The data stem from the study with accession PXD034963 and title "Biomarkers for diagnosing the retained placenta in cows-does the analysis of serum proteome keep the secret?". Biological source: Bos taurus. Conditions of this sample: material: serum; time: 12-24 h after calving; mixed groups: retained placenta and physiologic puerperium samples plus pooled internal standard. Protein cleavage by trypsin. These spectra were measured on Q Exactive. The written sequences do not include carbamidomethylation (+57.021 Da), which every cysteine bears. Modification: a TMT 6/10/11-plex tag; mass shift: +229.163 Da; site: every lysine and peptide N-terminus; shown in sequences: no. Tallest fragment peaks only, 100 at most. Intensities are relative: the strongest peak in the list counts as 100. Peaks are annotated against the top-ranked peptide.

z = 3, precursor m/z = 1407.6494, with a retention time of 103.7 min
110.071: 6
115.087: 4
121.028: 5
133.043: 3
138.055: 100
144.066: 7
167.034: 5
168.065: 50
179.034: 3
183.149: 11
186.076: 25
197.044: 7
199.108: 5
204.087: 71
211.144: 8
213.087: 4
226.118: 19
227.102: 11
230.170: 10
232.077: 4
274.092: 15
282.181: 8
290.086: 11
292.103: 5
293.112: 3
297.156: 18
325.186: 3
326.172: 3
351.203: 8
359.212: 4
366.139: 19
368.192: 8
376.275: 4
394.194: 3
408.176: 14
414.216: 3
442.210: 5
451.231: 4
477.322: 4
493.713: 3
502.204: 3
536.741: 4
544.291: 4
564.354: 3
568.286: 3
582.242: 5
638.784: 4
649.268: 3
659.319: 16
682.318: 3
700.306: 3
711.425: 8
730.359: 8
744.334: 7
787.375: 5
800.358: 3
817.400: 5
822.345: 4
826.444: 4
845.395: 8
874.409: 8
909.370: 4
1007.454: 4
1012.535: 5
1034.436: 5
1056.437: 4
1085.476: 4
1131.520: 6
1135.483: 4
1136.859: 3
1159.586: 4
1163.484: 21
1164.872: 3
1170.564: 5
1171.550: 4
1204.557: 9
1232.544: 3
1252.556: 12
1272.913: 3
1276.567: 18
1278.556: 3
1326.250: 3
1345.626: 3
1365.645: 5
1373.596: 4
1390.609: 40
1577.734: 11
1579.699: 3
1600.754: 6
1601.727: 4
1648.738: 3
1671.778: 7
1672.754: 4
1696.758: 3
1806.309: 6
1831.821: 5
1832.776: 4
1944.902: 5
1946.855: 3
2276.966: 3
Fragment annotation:
408.18  y3 +PEY
822.35  y7
909.37  y8 +S
1056.44  y9 +F
1252.56  y11 +PV
1365.65  y12 +L
1577.73  y14 +PD
1648.74  y15 +A
359.21  b1 +E
544.29  b3 +GQ
659.32  b4 +D
730.36  b5 +A
787.38  b6 +G
874.41  b7 +S
1034.44  b8 +C
1163.48  b9 +E
1276.57  b10 +I
1390.61  b11 +N
1600.75  b13 +PL
1671.78  b14 +A
1831.82  b15 +C
1944.90  b16 +L
293.11  y2-H2O
1373.60  b11-NH3
1135.48  a9
282.18  PLA internal
297.16  PQA internal
325.19  INP internal
326.17  PDL internal
368.19  PQAA internal
442.21  PLAC internal
568.29  PVFSH internal
110.07  Imm-H
133.04  Imm-C(cam)
230.17  cleaved tag
Match: EGQDAGSCEINPLACLPQAATCAPDLPVFSHGGYPEY
Estimated probability: 99%
Modifications: only the fixed ones; Elemental formula: C180[13C]4H275N46[15N]O61S3; Theoretical neutral mass: 4219.9128 Da; Mass error: +3.2 ppm; Share of listed intensity explained: 34%; Bonds covered: 22 of 36; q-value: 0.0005; Precursor neutral mass: 4219.926 Da; Order taken from the database: G2-Q3, P12-L13, P17-C22, P24-D25, P27-V28, H31-Y34, P35-Y37